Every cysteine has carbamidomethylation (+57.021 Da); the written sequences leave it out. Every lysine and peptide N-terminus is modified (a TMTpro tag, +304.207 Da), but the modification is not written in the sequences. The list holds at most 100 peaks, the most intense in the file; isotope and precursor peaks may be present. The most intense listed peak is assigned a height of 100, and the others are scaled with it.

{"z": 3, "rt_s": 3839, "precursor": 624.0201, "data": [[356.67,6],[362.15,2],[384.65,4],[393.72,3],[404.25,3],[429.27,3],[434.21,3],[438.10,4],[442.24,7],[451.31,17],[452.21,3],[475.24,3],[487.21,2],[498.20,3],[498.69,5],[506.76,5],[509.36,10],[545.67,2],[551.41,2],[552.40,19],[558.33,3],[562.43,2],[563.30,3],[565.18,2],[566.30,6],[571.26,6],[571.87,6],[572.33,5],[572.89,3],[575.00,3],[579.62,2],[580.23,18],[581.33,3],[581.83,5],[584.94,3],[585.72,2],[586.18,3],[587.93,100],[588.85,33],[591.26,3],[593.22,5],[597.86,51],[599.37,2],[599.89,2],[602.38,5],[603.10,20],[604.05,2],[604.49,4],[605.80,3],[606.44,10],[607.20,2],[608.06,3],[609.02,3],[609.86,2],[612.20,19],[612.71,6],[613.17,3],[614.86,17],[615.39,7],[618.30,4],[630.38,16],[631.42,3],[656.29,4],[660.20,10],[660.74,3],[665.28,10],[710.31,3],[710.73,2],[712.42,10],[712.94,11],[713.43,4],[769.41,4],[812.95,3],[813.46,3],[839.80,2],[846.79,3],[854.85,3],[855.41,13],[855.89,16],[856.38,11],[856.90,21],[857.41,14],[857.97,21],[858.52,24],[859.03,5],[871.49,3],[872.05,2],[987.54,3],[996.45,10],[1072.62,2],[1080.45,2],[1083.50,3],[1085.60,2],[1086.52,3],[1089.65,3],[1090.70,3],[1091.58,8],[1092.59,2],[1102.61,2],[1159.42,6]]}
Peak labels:
630.38: y6
858.52: y8
987.54: y9
1102.61: y10
404.25: b1
475.24: b2
712.94: b10++
855.41: a5
631.42: y6 isotope
Candidate peptides:
1) VAHRDELDAIISAR [90%]
Formula: C74[13C]7H137N23[15N]2O25
Share of listed intensity explained: 10%
Protein match: L-carnitine dehydratase/bile acid-inducible protein F (KY5_1012, A0A291Q2P2)
Position in protein: 281-294
Protein's organism: Streptomyces formicae
Stretches of unproven order: H3-R4, L7-D8, A9-I10, I11-R14

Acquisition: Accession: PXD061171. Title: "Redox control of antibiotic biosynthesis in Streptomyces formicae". Sample organism: Streptomyces formicae. The sample: material: whole-cell biomass; medium: SFM agar; time: 5 days growth. For digestion, trypsin was used. Acquired on Orbitrap Eclipse with CID. Fragment tolerance: 0.5 m/z.